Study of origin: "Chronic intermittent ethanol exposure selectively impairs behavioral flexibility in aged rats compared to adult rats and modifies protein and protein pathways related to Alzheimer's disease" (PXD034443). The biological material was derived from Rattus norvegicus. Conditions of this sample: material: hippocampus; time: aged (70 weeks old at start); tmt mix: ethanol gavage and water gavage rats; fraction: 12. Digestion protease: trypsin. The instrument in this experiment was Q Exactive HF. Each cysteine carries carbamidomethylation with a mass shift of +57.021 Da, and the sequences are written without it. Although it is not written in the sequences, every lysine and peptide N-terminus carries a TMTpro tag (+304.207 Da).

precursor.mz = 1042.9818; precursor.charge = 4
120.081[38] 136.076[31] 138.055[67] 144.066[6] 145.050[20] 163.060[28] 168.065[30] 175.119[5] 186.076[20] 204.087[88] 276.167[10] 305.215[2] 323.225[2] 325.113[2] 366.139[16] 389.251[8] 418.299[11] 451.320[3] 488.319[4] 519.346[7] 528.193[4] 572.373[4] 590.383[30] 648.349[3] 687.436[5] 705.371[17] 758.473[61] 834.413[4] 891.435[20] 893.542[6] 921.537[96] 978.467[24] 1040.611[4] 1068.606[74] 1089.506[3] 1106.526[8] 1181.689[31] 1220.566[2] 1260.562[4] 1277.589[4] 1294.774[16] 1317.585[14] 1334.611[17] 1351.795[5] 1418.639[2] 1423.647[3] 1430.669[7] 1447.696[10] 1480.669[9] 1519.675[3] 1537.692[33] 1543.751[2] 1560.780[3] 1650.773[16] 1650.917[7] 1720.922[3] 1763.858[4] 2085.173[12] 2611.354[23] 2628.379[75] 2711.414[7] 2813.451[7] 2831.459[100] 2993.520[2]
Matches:
  ITAPAYFILGGN(+1540.53)QSGEGCVITR: 90%
Mods: an N-glycan of composition HexNAc2Hex7 on N12; Calculated monoisotopic mass: 4167.8987 Da; Matched intensity: 85%; Bonds covered: 21 of 21; Protein match: Acid ceramidase (Asah1, Q6P7S1); Location: 274-295; Organism: Rattus norvegicus; Neutral mass: 4167.898 Da; Order not fixed by the main ion series: none
Peaks accounted for: 120.08 = imm. F, 136.08 = imm. Y, 138.06 = ox HexNAc fragment, 144.07 = ox HexNAc fragment, 168.07 = ox HexNAc-2H2O, 175.12 = y1, 186.08 = ox HexNAc-H2O, 204.09 = ox HexNAc, 276.17 = y2, 305.22 = tag ion, 366.14 = ox HexHexNAc, 389.25 = y3, 418.30 = b1, 488.32 = y4, 519.35 = b2, 528.19 = ox Hex2HexNAc, 572.37 = b3-H2O, 590.38 = b3, 648.35 = y5, 687.44 = b4, 705.37 = y6, 758.47 = b5, 834.41 = y7, 891.44 = y8, 893.54 = a6, 921.54 = b6, 978.47 = y9, 1040.61 = a7, 1068.61 = b7, 1089.51 = y10-NH3, 1106.53 = y10, 1181.69 = b8, 1220.57 = y11, 1260.56 = y12-NH3, 1277.59 = y12, 1294.77 = b9, 1317.59 = y13-NH3, 1334.61 = y13, 1351.80 = b10, 1430.67 = y14-NH3, 1447.70 = y14, 1543.75 = y15-NH3, 1560.78 = y15, 1650.92 = b13, 1720.92 = b14-NH3, 2628.38 = Y0, 2831.46 = Y1